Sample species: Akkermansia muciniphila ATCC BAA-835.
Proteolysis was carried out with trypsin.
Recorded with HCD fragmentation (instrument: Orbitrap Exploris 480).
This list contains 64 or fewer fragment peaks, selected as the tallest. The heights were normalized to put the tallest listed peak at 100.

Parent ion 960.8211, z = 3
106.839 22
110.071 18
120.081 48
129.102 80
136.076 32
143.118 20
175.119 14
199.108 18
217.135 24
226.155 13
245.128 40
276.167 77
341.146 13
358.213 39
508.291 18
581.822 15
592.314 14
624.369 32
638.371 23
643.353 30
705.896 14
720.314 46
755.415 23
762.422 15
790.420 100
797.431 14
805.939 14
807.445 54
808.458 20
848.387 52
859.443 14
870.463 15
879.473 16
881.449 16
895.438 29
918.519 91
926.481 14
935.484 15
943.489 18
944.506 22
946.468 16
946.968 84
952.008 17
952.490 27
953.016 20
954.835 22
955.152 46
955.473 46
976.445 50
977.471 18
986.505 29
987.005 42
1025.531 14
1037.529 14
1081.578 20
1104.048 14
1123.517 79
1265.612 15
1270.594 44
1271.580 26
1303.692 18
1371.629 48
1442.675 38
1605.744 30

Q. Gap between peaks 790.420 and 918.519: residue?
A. Observed 128.099, residue mass 128.095, matched to lysine (K).

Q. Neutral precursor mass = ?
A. 2879.441 Da. Working: subtract the proton mass 1.00728 from the m/z, then multiply by 3.

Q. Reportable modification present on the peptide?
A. Negative.

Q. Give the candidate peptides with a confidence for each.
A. RQTGSLFKPFIYATFFQQGNSADTR
Estimated confidence: almost certain
Other possibilities: none close

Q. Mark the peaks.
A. y1 175.119, y2 276.167, y8 848.387, y9 976.445, y10 1123.517, y11 1270.594, y12 1371.629, y13 1442.675, y14 1605.744, b6 643.353, b7 790.420, b8 918.519, b9++ 508.291, b10++ 581.822, b11++ 638.371, b13++ 755.415, b14++ 805.939, b15++ 879.473, b16++ 953.016, b14-NH3++ 797.431, b15-H2O++ 870.463, a7 762.422, prec-NH3+++ 955.152, int. PF-CO 217.135, int. KP 226.155, int. PF 245.128, int. PFI 358.213, int. PFIYA 592.314, imm F 120.081, imm Y 136.076

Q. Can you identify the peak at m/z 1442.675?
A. m/z 1442.675 = y13; the last 13 residues (ATFFQQGNSADTR), charge 1+.